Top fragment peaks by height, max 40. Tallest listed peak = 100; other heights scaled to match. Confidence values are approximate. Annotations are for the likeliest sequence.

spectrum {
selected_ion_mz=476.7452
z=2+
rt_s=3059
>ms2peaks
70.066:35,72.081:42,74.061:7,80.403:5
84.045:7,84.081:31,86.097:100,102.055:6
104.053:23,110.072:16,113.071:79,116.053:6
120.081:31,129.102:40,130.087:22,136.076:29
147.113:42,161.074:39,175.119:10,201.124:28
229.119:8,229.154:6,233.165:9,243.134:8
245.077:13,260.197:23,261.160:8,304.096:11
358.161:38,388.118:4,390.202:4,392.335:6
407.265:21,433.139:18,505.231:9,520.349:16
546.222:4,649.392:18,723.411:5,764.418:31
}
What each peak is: 147.11 y1 | 260.20 y2 | 407.27 y3 | 520.35 y4 | 649.39 y5 | 764.42 y6 | 304.10 b2 | 433.14 b3 | 546.22 b4 | 129.10 y1-H2O | 130.09 y1-NH3 | 161.07 a1 | 233.17 internal-LF-CO | 243.13 internal-EL | 245.08 internal-DE | 261.16 internal-LF | 358.16 internal-DEL | 390.20 internal-ELF | 505.23 internal-DELF | 84.05 E-H2O immonium | 84.08 K-NH3 immonium | 86.10 L/I immonium | 102.06 E immonium | 104.05 M immonium | 120.08 F immonium
Ranking:
1. [+57.0215]-MDELFIK - favoured
2. M[+57.0215]DELFIK - outside chance
The peaks do not settle the modification site.
Precursor neutral mass: 951.476 Da

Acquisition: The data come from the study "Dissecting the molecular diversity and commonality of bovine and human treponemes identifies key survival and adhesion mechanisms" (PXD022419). Sample details: organism: Treponema phagedenis; material: cell pellet. The protease used was trypsin. Run on Q Exactive.